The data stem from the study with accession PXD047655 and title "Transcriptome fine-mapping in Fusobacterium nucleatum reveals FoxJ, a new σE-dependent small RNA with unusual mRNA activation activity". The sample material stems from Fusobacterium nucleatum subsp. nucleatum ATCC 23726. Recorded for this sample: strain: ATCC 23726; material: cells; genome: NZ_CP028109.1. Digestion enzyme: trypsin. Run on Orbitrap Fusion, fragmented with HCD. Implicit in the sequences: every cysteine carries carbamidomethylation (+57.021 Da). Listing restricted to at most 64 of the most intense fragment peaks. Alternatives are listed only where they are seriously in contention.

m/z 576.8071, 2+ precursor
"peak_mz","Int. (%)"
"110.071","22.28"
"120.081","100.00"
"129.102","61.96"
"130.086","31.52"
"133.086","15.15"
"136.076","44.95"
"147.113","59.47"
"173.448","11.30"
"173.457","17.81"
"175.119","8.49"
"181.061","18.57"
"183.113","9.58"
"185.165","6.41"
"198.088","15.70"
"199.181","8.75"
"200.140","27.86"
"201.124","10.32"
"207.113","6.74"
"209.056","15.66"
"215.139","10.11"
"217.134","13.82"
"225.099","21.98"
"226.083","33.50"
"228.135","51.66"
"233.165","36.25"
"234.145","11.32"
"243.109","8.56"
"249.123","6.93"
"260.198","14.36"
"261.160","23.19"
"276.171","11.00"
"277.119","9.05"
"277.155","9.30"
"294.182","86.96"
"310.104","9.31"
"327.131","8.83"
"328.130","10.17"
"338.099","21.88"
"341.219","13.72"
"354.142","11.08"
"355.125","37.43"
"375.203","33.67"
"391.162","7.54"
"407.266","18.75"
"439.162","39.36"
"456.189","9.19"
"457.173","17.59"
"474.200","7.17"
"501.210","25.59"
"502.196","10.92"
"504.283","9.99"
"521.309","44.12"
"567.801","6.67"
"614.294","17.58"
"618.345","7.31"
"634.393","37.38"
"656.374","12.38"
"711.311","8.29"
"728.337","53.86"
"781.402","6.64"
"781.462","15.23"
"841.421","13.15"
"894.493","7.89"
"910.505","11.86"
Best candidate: QNEFINIFK, probability 0.99
PTMs: none
Formula: C54H81N13O15
Precursor mass error: +1.9 ppm
Share of listed intensity explained: 66%
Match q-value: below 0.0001
From protein: RecF/RecN/SMC N-terminal domain protein (HMPREF0397_2082, D5RFU7)
Organism: Fusobacterium nucleatum
Precursor neutral mass: 1151.600 Da
Annotation: 147.113 [y1]; 294.182 [y2]; 407.266 [y3]; 521.309 [y4]; 261.160 [y4++]; 634.393 [y5]; 781.462 [y6]; 910.505 [y7]; 243.109 [b2]; 129.102 [y1-H2O]; 130.086 [y1-NH3]; 276.171 [y2-H2O]; 277.155 [y2-NH3]; 504.283 [y4-NH3]; 225.099 [b2-H2O]; 226.083 [b2-NH3]; 354.142 [b3-H2O]; 355.125 [b3-NH3]; 501.210 [b4-H2O]; 502.196 [b4-NH3]; 614.294 [b5-H2O]; 728.337 [b6-H2O]; 841.421 [b7-H2O]; 567.801 [precursor-H2O++]; 200.140 [int IN-CO]; 228.135 [int IN]; 249.123 [int EF-CO]; 277.119 [int EF]; 341.219 [int INI]; 375.203 [int FIN]; 391.162 [int NEF]; 120.081 [Imm-F]